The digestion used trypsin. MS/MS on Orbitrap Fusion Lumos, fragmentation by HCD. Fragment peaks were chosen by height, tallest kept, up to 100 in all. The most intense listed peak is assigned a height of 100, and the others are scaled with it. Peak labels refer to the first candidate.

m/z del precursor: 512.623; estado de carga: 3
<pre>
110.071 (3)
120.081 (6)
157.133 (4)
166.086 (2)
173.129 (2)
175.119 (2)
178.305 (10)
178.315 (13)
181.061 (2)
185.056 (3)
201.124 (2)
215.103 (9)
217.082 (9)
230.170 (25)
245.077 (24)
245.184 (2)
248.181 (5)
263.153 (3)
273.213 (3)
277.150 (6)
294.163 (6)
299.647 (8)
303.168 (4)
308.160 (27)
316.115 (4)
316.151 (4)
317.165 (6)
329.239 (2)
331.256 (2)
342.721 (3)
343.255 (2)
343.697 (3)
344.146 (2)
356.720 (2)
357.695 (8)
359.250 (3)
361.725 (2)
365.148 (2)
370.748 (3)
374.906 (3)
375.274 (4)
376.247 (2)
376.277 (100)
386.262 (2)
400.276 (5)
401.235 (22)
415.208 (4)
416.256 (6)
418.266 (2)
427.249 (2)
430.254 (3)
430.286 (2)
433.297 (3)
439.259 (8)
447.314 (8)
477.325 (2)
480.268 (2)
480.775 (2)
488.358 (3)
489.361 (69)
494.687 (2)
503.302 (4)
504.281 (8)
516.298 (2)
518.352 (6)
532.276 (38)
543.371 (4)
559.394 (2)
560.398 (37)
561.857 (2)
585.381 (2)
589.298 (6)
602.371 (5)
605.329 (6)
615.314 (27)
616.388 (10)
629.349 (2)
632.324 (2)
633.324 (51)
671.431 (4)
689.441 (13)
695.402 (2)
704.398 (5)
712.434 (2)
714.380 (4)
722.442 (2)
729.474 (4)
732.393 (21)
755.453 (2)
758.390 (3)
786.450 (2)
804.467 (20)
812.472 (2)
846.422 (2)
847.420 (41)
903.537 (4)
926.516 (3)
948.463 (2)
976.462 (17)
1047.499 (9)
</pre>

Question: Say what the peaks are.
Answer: 376.28 = y1 | 489.36 = y2 | 633.32 = b4 | 847.42 = b6 | 532.28 = b3 | 560.40 = y3 | 615.31 = b4-H2O | 230.17 = intact tag | 245.08 = internal DE | 401.24 = b2 | 732.39 = b5 | 804.47 = y5 | 976.46 = b7 | 689.44 = y4 | 1047.50 = b8 | 217.08 = internal DE-CO | 215.10 = internal VD | 504.28 = a3 | 605.33 = a4 | 704.40 = a5 | 316.12 = internal DEA | 671.43 = y4-H2O | 316.15 = internal TVD | 903.54 = y6 | 714.38 = b5-H2O | 543.37 = y3-NH3 | 359.25 = y1-NH3 | 344.15 = internal VDE | 948.46 = a7 | 201.12 = internal TV | 786.45 = y5-H2O | 245.18 = y2(2+) | 173.13 = internal TV-CO

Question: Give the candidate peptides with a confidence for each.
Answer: (tmt)-GNMTVDEALK(tmt), probability 99%

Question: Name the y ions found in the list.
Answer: y1, y2, y3, y4, y5 and y6.

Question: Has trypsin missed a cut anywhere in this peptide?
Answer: The peptide contains none.

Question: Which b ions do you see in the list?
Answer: b2, b3, b4, b5, b6, b7 and b8.